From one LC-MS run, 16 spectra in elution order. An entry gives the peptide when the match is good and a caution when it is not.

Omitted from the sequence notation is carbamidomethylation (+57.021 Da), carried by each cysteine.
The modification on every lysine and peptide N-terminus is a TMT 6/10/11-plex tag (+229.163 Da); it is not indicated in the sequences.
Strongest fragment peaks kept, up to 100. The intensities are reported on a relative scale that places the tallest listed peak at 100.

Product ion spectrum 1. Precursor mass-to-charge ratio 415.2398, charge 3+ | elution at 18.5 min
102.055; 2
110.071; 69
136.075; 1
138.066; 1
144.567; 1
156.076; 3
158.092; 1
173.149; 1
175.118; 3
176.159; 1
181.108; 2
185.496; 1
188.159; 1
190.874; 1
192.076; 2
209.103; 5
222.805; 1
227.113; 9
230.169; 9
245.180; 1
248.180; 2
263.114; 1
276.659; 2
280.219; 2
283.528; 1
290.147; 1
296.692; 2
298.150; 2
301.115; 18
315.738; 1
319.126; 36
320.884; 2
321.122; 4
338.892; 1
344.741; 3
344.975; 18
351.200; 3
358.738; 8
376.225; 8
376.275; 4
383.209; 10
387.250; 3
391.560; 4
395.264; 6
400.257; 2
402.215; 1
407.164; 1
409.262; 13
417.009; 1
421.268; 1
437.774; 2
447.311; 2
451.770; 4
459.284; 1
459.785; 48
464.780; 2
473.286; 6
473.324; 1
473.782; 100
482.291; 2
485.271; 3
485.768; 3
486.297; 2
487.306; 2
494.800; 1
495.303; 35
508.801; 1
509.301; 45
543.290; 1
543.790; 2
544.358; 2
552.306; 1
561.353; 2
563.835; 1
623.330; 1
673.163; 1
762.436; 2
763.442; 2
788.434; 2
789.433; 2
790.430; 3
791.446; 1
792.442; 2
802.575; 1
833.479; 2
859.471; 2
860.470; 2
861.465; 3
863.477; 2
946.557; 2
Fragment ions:
227.113 y2
298.150 y3
358.738 b2++
409.262 b3++
946.557 b4
473.782 b4++
509.301 b5++
209.103 y2-H2O
400.257 b3-H2O++
464.780 b4-H2O++
102.055 Imm-E
110.071 Imm-H
230.169 tag ion
Sequence: KETEAHA, 75%

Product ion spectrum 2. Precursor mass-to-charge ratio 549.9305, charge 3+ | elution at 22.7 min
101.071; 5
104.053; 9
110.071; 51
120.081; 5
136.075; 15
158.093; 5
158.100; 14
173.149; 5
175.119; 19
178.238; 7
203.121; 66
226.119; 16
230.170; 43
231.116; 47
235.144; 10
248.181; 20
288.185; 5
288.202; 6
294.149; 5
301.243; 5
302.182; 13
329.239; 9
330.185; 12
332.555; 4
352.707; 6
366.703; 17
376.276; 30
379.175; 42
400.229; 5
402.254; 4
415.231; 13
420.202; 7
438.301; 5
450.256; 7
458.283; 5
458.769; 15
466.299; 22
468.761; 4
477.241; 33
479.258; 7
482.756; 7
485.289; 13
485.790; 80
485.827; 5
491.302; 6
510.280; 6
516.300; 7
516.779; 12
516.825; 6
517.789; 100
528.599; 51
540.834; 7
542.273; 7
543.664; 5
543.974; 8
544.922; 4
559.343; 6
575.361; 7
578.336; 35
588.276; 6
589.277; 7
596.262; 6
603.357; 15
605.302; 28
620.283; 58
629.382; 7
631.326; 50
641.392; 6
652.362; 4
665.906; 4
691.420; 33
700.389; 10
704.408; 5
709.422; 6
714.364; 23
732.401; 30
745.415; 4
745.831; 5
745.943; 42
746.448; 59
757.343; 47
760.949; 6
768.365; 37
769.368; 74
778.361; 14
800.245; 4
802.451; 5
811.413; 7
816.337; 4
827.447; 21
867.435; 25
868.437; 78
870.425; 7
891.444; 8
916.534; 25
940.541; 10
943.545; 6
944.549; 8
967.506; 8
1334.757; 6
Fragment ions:
175.119 y1
420.202 y3
620.283 y5
757.343 y6
379.175 y6++
870.425 y7
402.254 b2
516.300 b3
631.326 b4
778.361 b5
891.444 b6
158.093 y1-NH3
714.364 b5-CH4SO
827.447 b6-CH4SO
528.599 precursor-CH4SO+++
104.053 Imm-M
110.071 Imm-H
230.170 tag ion
Sequence: TANDM[+15.9949]IHAENMR, 99%
Backbone bonds with an ion: 8 of 11
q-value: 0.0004
Residues whose order the peaks leave open: T1-A2, A8-E9, N10-M11

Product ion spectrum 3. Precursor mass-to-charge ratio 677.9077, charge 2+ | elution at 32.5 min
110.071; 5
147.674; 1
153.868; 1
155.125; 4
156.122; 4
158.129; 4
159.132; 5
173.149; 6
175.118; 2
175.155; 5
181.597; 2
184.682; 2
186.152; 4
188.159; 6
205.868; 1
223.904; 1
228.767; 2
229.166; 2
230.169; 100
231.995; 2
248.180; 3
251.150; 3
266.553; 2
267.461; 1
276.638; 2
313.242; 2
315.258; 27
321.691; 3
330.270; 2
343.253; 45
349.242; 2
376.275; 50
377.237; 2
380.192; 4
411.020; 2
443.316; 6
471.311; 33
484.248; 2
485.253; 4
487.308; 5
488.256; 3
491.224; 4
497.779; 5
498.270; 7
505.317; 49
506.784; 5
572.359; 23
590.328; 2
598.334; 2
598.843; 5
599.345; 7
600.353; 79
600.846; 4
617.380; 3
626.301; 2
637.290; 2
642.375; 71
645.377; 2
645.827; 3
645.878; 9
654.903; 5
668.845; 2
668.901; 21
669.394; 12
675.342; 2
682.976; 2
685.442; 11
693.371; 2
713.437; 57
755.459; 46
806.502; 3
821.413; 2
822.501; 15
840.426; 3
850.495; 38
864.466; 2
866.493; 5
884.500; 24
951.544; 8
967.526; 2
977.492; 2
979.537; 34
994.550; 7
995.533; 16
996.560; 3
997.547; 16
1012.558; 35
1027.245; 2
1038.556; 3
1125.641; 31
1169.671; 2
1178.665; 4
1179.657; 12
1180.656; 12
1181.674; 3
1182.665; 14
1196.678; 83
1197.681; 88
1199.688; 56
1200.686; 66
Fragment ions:
376.275 y1
505.317 y2
642.375 y3
755.459 y4
884.500 y5
1012.558 y6
506.784 y6++
343.253 b1
471.311 b2
600.353 b3
713.437 b4
850.495 b5
979.537 b6
487.308 y2-H2O
866.493 y5-H2O
994.550 y6-H2O
995.533 y6-NH3
497.779 y6-H2O++
498.270 y6-NH3++
315.258 a1
443.316 a2
572.359 a3
685.442 a4
822.501 a5
951.544 a6
668.901 precursor-H2O++
669.394 precursor-NH3++
251.150 internal LH
380.192 internal ELH
110.071 Imm-H
230.169 tag ion
Sequence: LQELHEK, 99%
Backbone bonds with an ion: 6 of 6
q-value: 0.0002
Residues whose order the peaks leave open: none

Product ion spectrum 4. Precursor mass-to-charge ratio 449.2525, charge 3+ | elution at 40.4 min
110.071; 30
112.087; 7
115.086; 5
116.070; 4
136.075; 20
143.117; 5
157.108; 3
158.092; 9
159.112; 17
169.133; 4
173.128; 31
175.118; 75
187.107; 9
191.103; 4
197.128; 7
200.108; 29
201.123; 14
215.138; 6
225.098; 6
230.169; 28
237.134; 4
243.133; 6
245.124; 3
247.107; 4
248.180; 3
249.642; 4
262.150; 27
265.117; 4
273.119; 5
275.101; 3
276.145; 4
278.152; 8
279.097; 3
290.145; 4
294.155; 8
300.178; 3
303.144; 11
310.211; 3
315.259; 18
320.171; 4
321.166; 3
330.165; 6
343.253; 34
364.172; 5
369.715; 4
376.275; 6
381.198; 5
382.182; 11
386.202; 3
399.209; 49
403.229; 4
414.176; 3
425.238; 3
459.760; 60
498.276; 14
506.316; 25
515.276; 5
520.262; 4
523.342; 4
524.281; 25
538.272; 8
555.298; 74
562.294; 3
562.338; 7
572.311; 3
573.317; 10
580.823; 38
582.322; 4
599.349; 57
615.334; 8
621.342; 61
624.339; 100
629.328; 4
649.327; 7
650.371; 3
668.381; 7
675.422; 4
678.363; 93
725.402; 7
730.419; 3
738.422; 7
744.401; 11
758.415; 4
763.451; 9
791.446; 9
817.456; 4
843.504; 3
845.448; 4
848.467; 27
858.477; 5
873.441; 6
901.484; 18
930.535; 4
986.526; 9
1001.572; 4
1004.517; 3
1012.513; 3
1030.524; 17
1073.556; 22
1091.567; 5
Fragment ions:
175.118 y1
262.150 y2
399.209 y3
200.108 y3++
498.276 y4
249.642 y4++
555.298 y5
278.152 y5++
668.381 y6
725.402 y7
343.253 b1
506.316 b2
621.342 b3
678.363 b4
791.446 b5
848.467 b6
157.108 y1-H2O
158.092 y1-NH3
245.124 y2-NH3
381.198 y3-H2O
382.182 y3-NH3
191.103 y3-H2O++
538.272 y5-NH3
650.371 y6-H2O
315.259 a1
763.451 a5
225.098 internal HS
237.134 internal VH
279.097 internal YD
294.155 internal GVH
110.071 Imm-H
112.087 Imm-R-NH3
136.075 Imm-Y
230.169 tag ion
Sequence: IYDGLGVHSR, 99%
Backbone bonds with an ion: 9 of 9
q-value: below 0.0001
Residues whose order the peaks leave open: none

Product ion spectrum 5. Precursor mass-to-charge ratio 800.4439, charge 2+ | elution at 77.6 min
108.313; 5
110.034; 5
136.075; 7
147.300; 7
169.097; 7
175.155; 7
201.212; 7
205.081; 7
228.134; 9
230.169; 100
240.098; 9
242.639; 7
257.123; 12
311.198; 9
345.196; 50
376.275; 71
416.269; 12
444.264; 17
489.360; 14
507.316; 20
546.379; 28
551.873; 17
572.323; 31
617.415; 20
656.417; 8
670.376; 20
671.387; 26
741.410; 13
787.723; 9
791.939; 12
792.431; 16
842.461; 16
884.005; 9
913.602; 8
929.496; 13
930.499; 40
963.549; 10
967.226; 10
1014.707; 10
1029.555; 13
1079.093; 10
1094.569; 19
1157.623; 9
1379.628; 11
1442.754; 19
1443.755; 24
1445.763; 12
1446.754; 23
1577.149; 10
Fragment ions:
376.275 y1
507.316 y2
670.376 y3
741.410 y4
842.461 y5
929.496 y6
345.196 b1
444.264 b2
572.323 b3
671.387 b4
930.499 b7
416.269 a2
228.134 internal VQ
136.075 Imm-Y
230.169 tag ion
Sequence: DVQVSTAYMK, 99%
Backbone bonds with an ion: 9 of 9
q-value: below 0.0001
Residues whose order the peaks leave open: none

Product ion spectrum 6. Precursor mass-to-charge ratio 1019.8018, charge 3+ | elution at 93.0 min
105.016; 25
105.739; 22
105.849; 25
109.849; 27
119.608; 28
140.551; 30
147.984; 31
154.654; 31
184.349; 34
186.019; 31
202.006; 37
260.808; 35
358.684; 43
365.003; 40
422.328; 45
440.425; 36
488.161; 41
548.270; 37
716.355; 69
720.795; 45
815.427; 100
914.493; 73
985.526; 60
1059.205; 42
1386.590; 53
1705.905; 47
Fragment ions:
1386.590 y11
548.270 b3
716.355 b5
815.427 b6
914.493 b7
985.526 b8
720.795 y12-NH3++
Sequence: SACPAVVAPVCGSDASTYSNECELQR, 60%

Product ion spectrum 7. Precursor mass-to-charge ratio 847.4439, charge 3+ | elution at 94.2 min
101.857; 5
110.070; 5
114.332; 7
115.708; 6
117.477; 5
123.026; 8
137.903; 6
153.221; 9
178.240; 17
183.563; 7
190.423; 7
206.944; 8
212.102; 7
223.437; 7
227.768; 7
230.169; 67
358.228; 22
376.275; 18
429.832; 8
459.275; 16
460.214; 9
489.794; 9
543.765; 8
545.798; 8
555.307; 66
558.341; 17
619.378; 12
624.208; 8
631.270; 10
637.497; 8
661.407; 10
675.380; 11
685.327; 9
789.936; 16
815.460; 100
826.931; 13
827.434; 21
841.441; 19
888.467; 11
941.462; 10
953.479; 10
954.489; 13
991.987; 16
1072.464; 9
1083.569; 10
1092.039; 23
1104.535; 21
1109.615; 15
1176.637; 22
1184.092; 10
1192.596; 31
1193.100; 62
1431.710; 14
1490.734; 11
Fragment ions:
376.275 y1
1109.615 y7
555.307 y7++
826.931 y12++
941.462 y15++
991.987 y16++
1092.039 y18++
358.228 b1
459.275 b2
558.341 b3
888.467 b7
1104.535 b9
1431.710 b12
675.380 y3-NH3
841.441 precursor-H2O+++
230.169 tag ion
827.434 y12++ isotope
Sequence: QTVTGGDSEIVDGFNVCRK, 90%
Backbone bonds with an ion: 8 of 18
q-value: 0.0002
Residues whose order the peaks leave open: G5-D7, S8-E9, I10-D12, G13-R18

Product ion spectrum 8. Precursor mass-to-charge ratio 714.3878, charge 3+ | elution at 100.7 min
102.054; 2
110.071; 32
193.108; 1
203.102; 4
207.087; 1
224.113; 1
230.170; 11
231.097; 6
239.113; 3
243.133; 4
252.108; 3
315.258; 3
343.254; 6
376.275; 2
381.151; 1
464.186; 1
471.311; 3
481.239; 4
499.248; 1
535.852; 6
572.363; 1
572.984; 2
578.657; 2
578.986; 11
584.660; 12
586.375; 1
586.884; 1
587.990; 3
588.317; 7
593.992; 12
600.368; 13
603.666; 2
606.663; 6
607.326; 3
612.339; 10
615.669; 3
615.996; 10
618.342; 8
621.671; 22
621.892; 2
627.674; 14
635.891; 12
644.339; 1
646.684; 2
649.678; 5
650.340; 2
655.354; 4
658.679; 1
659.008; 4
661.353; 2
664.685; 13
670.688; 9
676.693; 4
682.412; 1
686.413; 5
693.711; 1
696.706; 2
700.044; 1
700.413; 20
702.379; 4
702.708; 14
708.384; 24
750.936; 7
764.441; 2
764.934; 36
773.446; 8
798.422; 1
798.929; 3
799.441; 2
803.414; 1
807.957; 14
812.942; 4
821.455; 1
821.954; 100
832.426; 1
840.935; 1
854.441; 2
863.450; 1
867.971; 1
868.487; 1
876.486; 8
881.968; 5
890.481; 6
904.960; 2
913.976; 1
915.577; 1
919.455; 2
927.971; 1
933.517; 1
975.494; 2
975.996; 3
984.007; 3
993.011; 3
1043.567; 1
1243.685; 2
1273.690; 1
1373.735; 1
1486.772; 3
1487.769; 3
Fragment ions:
499.248 y4
343.254 b1
471.311 b2
535.852 b5++
600.368 b6++
635.891 b7++
700.413 b8++
764.934 b9++
821.954 b10++
890.481 b11++
243.133 y2-H2O
481.239 y4-H2O
812.942 b10-H2O++
881.968 b11-NH3++
315.258 a1
572.363 a3
708.384 precursor-H2O+++
203.102 internal TE-CO
224.113 internal NH-CO
231.097 internal TE
239.113 internal HT
252.108 internal NH
381.151 internal ENH
102.054 Imm-E
110.071 Imm-H
230.170 tag ion
Sequence: IQELKEAEENHTEL, 99%
Backbone bonds with an ion: 9 of 13
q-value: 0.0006
Residues whose order the peaks leave open: E3-K5, T12-L14

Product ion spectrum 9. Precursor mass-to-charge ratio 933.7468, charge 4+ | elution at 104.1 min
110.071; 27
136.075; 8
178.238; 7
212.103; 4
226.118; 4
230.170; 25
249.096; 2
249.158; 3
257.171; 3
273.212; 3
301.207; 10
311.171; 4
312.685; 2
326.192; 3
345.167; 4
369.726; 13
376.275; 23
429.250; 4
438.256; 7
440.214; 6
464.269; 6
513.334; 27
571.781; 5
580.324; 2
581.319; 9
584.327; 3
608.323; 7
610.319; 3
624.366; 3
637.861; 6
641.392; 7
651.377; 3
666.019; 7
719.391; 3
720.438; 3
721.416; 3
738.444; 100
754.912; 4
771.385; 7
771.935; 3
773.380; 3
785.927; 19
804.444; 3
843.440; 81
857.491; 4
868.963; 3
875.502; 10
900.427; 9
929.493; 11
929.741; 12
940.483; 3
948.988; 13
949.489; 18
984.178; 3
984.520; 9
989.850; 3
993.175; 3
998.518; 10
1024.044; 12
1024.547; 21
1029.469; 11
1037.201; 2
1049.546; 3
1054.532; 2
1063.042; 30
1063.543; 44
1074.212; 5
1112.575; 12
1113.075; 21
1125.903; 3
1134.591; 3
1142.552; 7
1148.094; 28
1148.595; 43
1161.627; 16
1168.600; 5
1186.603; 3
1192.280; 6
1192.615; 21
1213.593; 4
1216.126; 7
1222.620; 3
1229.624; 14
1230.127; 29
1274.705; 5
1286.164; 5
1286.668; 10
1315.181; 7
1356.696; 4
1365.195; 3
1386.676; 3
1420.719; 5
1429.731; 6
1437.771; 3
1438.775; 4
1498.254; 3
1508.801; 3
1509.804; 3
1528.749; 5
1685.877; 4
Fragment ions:
376.275 y1
513.334 y2
257.171 y2++
641.392 y3
738.444 y4
369.726 y4++
875.502 y5
438.256 y5++
1161.627 y8
581.319 y8++
1274.705 y9
637.861 y9++
1437.771 y10
719.391 y10++
1508.801 y11
754.912 y11++
804.444 y12++
868.963 y13++
1024.044 y16++
301.207 b1
464.269 b2
608.323 b4
771.385 b5
900.427 b6
1029.469 b7
1142.552 b8
1213.593 b9
785.927 b10++
1685.877 b11
843.440 b11++
948.988 b13++
998.518 b14++
1063.042 b15++
1112.575 b16++
1148.094 b17++
1229.624 b18++
1286.164 b19++
1365.195 b21++
624.366 y3-NH3
312.685 y3-NH3++
720.438 y4-H2O
721.416 y4-NH3
940.483 b13-NH3++
1054.532 b15-NH3++
1356.696 b21-NH3++
1420.719 b22-NH3++
273.212 a1
580.324 a4
929.493 precursor-NH3++++
212.103 internal PN
226.118 internal PQ
311.171 internal PNV
440.214 internal PNVE
610.319 internal PNVEVA
110.071 Imm-H
136.075 Imm-Y
230.170 tag ion
929.741 precursor-NH3++++ isotope
949.489 b13++ isotope
1024.547 y16++ isotope
1063.543 b15++ isotope
1113.075 b16++ isotope
1148.595 b17++ isotope
1230.127 b18++ isotope
1286.668 b19++ isotope
1438.775 y10 isotope
1509.804 y11 isotope
Sequence: AYGSYEELAKDPNVEVAYIGTQHPQHK, 99%
Backbone bonds with an ion: 23 of 26
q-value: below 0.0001
Residues whose order the peaks leave open: G3-S4, P12-N13, G20-T21

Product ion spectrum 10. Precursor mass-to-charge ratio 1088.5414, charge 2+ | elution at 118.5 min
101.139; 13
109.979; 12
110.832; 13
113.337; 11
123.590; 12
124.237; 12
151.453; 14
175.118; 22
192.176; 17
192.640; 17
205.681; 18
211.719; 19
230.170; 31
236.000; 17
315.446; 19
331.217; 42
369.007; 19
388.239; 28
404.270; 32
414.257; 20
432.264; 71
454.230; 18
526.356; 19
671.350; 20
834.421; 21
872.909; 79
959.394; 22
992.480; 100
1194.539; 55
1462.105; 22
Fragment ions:
175.118 y1
671.350 y5
992.480 y8
1194.539 y10
872.909 y15++
331.217 b1
432.264 b2
414.257 b2-H2O
404.270 a2
454.230 internal PQLD
230.170 tag ion
Sequence: TTPPQLDSDGTYFVYSR, 90%
Backbone bonds with an ion: 6 of 16
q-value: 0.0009
Residues whose order the peaks leave open: P3-D7, S8-D9, G10-Y12, F13-S16

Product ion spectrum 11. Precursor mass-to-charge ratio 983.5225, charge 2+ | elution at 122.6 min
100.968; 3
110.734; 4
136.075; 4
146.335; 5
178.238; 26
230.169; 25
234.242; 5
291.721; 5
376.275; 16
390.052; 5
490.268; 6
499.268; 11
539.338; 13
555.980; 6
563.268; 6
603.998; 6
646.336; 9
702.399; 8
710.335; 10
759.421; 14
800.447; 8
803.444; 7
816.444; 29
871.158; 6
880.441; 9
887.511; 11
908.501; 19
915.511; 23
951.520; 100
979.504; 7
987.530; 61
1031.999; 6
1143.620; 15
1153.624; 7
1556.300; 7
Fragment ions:
376.275 y1
539.338 y2
702.399 y3
803.444 y4
987.530 y6
1143.620 y8
563.268 b3
710.335 b4
880.441 b6
979.504 b7
499.268 b3-CH4SO
646.336 b4-CH4SO
759.421 b5-CH4SO
816.444 b6-CH4SO
915.511 b7-CH4SO
951.520 precursor-CH4SO++
136.075 Imm-Y
230.169 tag ion
Sequence: GM[+15.9949]EFLGVPSTYYK, 99%
Backbone bonds with an ion: 9 of 12
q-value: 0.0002
Residues whose order the peaks leave open: G1-E3, P8-S9

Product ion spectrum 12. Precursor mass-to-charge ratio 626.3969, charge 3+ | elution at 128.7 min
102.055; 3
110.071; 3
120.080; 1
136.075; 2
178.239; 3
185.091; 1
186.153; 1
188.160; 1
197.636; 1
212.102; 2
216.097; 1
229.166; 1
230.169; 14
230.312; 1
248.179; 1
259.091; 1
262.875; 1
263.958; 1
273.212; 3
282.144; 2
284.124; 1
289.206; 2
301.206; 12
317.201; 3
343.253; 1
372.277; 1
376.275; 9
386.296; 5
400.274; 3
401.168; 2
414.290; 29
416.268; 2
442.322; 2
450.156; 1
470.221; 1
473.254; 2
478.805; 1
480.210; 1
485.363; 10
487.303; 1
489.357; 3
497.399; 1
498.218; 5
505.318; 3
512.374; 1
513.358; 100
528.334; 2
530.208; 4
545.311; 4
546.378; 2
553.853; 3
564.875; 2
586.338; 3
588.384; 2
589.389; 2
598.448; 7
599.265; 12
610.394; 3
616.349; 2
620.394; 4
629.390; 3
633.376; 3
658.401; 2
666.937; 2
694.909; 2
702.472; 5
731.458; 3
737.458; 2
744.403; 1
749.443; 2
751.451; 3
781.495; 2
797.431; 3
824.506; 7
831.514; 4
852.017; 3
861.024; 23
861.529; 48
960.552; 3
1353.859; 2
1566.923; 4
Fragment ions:
376.275 y1
489.357 y2
620.394 y3
749.443 y4
553.853 y5++
610.394 y6++
666.937 y7++
731.458 y8++
317.201 b1
416.268 b2
545.311 b3
658.401 b4
564.875 b6++
629.390 b7++
694.909 b8++
751.451 b9++
289.206 a1
102.055 Imm-E
230.169 tag ion
Sequence: SVEILKEMIK, 90%
Backbone bonds with an ion: 9 of 9
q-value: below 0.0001
Residues whose order the peaks leave open: none

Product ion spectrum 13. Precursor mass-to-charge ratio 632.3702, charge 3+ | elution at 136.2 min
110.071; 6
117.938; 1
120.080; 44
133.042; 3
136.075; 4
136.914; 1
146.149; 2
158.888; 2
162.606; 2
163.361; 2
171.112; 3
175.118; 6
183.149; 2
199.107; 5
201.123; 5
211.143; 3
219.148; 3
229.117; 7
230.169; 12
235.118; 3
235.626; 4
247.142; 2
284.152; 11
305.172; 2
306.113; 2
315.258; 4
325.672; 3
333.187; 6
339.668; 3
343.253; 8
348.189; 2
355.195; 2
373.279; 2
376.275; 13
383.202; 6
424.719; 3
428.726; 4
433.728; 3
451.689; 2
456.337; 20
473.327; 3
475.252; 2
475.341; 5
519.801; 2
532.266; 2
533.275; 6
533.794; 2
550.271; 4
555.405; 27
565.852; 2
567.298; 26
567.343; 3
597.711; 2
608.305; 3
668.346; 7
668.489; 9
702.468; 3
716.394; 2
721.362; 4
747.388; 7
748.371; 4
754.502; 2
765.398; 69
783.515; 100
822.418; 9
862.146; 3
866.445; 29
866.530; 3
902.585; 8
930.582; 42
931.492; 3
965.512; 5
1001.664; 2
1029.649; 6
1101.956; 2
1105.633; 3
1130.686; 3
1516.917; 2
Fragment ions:
175.118 y1
333.187 y3
235.626 y4++
567.298 y5
284.152 y5++
668.346 y6
765.398 y7
383.202 y7++
866.445 y8
433.728 y8++
965.512 y9
343.253 b1
456.337 b2
555.405 b3
668.489 b4
783.515 b5
930.582 b6
1029.649 b7
550.271 y5-NH3
325.672 y6-H2O++
747.388 y7-H2O
748.371 y7-NH3
424.719 y8-H2O++
315.258 a1
902.585 a6
171.112 internal TP-CO
199.107 internal TP
201.123 internal VT
219.148 internal FV-CO
229.117 internal LD
235.118 internal PH
247.142 internal FV
348.189 internal FVT
475.252 internal VLDF
110.071 Imm-H
120.080 Imm-F
230.169 tag ion
Sequence: ILVLDFVTPTPHGTR, 99%
Backbone bonds with an ion: 13 of 14
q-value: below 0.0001
Residues whose order the peaks leave open: G13-T14

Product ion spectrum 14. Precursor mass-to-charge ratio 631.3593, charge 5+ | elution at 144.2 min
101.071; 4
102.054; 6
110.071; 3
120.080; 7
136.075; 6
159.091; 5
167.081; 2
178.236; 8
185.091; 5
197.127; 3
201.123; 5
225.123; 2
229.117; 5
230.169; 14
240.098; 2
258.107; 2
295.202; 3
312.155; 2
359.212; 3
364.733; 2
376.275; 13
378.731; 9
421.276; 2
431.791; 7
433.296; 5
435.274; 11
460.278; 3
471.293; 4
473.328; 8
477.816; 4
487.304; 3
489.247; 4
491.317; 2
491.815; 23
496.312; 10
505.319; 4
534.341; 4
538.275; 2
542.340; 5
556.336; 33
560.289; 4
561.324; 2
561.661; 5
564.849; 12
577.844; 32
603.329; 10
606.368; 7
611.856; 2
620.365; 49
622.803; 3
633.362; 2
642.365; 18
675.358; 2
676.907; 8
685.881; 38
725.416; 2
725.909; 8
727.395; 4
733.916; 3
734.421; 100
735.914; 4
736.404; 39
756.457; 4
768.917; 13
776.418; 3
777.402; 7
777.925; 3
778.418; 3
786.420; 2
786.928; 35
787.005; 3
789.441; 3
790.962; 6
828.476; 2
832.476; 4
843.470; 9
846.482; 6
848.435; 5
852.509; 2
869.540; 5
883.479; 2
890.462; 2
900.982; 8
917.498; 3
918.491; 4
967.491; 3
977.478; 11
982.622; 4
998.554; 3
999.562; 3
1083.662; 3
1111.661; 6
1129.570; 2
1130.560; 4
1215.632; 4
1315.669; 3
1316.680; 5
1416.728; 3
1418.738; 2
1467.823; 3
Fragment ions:
376.275 y1
505.319 y2
431.791 y3++
496.312 y4++
577.844 y5++
642.365 y6++
685.881 y7++
736.404 y8++
786.928 y9++
843.470 y10++
900.982 y11++
756.457 b4
378.731 b4++
869.540 b5
435.274 b5++
982.622 b6
491.815 b6++
1111.661 b7
556.336 b7++
620.365 b8++
676.907 b9++
1467.823 b10
734.421 b10++
790.962 b11++
487.304 y2-H2O
633.362 y6-H2O++
727.395 y8-H2O++
777.925 y9-H2O++
778.418 y9-NH3++
852.509 b5-NH3
611.856 b8-NH3++
725.416 b10-H2O++
725.909 b10-NH3++
832.476 b12-H2O++
201.123 internal LD-CO
229.117 internal LD
240.098 internal QE-H2O
258.107 internal QE
101.071 Imm-Q
102.054 Imm-E
136.075 Imm-Y
230.169 tag ion
Sequence: RIQEIIEQLDITTSEYEKEK, 99%
Backbone bonds with an ion: 16 of 19
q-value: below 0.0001
Residues whose order the peaks leave open: R1-E4

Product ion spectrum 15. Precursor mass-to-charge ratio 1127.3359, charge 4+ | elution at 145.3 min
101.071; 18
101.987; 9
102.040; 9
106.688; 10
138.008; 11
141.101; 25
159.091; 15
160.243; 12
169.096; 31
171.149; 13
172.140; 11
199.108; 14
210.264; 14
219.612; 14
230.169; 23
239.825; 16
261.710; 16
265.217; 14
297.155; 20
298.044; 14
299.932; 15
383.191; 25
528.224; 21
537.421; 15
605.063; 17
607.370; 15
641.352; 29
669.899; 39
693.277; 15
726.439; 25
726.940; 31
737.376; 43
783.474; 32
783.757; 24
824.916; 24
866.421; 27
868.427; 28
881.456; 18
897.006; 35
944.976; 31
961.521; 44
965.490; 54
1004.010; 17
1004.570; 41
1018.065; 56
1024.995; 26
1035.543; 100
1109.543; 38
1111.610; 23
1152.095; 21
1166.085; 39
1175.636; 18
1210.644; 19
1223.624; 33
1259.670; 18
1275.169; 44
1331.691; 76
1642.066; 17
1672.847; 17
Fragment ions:
1035.543 y9
1331.691 y12
669.899 b8++
726.439 b9++
897.006 b12++
961.521 b13++
641.352 b13+++
1018.065 b14++
783.757 b16+++
1210.644 b17++
1275.169 b18++
297.155 internal PAQ
383.191 internal DVPA
528.224 internal PESVD
101.071 Imm-Q
159.091 Imm-W
230.169 tag ion
726.940 b9++ isotope
Sequence: EILHAMGKIPEDEIWQAEPESVDVPAQPTTATFLER, 90%
Backbone bonds with an ion: 10 of 35
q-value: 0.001
Residues whose order the peaks leave open: E1-K8, P10-D12, W15-Q16, P19-V24, P25-Q27, P28-R36

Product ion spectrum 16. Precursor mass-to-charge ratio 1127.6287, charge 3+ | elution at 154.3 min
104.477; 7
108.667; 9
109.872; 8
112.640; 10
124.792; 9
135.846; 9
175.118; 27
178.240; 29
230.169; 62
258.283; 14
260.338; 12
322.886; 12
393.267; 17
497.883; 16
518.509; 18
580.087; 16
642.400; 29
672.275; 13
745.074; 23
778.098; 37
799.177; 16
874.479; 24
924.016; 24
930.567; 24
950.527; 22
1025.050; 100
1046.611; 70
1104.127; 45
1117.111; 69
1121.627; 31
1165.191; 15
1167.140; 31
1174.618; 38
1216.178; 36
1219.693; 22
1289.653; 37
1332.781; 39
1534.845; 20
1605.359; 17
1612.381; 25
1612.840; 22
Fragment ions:
175.118 y1
950.527 y8
1219.693 y11
1332.781 y12
1534.845 y14
1046.611 y17++
1104.127 y18++
930.567 b4
1174.618 b6
1289.653 b7
874.479 b9++
924.016 b10++
1025.050 b12++
1117.111 b14++
1216.178 b16++
1121.627 precursor-H2O+++
230.169 tag ion
Sequence: VKEDEDDKTVSDLAVVLFETATLR, 90%
Backbone bonds with an ion: 10 of 23
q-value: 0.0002
Residues whose order the peaks leave open: V1-D4, E5-D6, K8-T9, S11-D12, L17-L23

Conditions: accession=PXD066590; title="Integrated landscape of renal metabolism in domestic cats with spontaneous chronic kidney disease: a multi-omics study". The material is from Felis catus. The sample: material: kidney cortex. Enzyme used for proteolysis: trypsin. The experiment used Orbitrap Fusion Lumos as its mass spectrometer.